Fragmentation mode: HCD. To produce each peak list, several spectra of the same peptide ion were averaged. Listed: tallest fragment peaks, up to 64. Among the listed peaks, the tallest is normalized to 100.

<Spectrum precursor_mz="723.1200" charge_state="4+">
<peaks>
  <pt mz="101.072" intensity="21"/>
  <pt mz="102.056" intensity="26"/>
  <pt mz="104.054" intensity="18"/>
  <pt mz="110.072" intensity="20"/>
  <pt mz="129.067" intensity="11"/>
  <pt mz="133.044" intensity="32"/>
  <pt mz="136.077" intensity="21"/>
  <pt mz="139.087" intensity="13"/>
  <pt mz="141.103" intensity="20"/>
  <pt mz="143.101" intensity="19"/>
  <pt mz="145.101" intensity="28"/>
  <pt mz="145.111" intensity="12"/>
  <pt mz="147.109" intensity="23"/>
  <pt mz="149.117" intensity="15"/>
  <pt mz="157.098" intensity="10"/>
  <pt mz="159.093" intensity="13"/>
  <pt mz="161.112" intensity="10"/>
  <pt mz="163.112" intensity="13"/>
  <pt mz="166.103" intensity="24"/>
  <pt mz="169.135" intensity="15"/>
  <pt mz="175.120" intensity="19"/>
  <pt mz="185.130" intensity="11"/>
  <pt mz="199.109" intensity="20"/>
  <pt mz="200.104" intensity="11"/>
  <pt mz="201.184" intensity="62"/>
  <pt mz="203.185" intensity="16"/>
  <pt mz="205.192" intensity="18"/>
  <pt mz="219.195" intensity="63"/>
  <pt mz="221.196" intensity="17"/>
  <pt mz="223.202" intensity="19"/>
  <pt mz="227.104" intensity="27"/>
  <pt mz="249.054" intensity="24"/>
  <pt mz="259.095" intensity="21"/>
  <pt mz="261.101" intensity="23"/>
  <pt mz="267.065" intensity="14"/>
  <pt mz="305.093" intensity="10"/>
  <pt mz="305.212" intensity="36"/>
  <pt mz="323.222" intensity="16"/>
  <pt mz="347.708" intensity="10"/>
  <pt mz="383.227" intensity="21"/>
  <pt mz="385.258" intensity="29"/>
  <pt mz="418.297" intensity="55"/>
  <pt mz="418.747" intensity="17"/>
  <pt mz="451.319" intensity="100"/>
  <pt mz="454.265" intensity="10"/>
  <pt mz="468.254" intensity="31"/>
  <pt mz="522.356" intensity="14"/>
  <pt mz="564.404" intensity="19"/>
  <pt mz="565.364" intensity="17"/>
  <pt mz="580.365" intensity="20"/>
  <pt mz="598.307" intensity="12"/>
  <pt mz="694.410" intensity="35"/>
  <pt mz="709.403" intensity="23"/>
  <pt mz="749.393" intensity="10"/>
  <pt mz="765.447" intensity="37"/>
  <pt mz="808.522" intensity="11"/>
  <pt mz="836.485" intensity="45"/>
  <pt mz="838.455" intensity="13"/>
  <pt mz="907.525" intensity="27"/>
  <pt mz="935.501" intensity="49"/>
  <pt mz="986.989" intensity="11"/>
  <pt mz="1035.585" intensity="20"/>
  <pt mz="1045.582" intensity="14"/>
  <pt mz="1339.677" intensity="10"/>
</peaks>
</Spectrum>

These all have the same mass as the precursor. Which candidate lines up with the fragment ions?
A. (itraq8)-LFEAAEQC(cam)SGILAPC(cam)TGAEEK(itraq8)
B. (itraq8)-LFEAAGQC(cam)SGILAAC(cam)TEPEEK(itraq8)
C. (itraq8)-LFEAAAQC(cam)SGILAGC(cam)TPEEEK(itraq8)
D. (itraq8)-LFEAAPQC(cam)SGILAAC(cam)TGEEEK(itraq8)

Best fit: C

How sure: 99%
Fragment annotation: imm(Q) 101.072, imm(E) 102.056, imm(C(cam)) 133.044, internal C(cam)SG 305.093, tag ion 305.212, b1 418.297, y1 451.319, y5²⁺ 468.254, b2 565.364, y2 580.365, b3 694.410, y3 709.403, b4 765.447, b5 836.485, y4 838.455, b6 907.525, y5 935.501, b7 1035.585, b10 1339.677